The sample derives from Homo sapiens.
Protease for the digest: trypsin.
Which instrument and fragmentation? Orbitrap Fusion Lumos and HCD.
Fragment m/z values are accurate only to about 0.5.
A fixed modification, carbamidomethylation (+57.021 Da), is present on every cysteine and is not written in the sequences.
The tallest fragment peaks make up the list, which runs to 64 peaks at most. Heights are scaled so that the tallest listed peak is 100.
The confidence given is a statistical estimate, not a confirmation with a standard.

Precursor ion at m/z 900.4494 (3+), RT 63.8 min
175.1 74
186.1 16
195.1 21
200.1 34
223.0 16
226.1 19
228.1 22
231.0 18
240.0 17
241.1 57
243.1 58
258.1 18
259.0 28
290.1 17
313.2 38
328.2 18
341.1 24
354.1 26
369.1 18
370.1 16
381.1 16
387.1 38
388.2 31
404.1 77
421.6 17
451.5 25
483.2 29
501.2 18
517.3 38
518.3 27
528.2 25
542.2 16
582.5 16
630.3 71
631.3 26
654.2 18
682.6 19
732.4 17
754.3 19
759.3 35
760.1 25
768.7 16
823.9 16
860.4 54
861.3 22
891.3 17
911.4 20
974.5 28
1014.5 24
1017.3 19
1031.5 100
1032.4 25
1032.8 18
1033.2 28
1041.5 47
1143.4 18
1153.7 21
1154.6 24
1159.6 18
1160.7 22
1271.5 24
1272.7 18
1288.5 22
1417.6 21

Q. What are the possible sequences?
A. ARIAQLEEELEEEQGNTELINDR (90%)

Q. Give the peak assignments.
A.
175.1: y1
200.1: a2
228.1: b2
290.1: y2
313.2: a3
341.1: b3
387.1: y3-NH3
404.1: y3
517.3: y4
630.3: y5
631.3: y5+i
759.3: y6
860.4: y7
861.3: y7+i
911.4: b8
974.5: y8
1031.5: y9
1032.4: y9+i
1153.7: b10
1159.6: y10
1271.5: y11-NH3
1272.7: y11-NH3+i
1288.5: y11
1417.6: y12

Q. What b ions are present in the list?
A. b2, b3, b8 and b10.